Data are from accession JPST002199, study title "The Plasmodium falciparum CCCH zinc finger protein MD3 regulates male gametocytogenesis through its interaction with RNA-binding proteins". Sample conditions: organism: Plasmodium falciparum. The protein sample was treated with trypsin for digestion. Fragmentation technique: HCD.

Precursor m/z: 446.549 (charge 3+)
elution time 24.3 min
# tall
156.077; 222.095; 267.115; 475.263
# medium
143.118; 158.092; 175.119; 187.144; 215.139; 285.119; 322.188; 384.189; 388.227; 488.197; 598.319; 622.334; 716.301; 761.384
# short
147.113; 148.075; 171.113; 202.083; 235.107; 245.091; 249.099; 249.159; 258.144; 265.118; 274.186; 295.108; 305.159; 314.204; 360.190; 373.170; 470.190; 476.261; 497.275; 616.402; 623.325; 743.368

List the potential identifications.
KEDDLDFSNVR (99%)

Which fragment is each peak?
175.119 y1+; 274.186 y2+; 388.227 y3+; 475.263 y4+; 622.334 y5+; 258.144 b2+; 373.170 b3+; 488.197 b4+; 716.301 b6+; 158.092 y1-NH3+; 470.190 b4-H2O+

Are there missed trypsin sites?
1 (after K1).